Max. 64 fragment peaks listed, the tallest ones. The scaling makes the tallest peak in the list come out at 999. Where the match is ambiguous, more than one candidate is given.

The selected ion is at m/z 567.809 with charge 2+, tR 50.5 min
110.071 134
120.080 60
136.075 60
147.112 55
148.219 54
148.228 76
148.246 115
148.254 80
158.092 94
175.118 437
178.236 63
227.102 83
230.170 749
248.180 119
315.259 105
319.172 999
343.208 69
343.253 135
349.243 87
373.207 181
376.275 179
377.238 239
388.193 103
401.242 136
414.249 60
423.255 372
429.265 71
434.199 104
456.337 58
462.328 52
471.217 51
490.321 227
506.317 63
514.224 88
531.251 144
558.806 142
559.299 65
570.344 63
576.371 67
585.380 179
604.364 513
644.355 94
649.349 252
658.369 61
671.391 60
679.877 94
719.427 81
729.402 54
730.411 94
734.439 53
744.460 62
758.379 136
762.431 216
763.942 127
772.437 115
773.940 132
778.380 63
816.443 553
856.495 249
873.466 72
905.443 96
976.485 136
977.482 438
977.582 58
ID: (tmt)-FLNPN(deam)GSR 99%
Mods: a TMT 6/10/11-plex tag on the N-terminus and deamidation on N5 | Protein: Cytochrome P450 family 8 subfamily B member 1 (CYP8B1, A0ABI7X064) | Species: Felis catus | Stretches of unproven order: none
Assigned peaks: 175.118 -> y1 | 319.172 -> y3 | 434.199 -> y4 | 531.251 -> y5 | 758.379 -> y7 | 377.238 -> b1 | 490.321 -> b2 | 604.364 -> b3 | 816.443 -> b5 | 873.466 -> b6 | 158.092 -> y1-17 | 514.224 -> y5-17 | 349.243 -> a1 | 462.328 -> a2 | 576.371 -> a3 | 558.806 -> precursor-18^2 | 559.299 -> precursor-17^2 | 120.080 -> immonium F | 230.170 -> tag ion

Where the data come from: Sample species: Felis catus. The digesting enzyme was trypsin. The measurements were made on Orbitrap Fusion Lumos.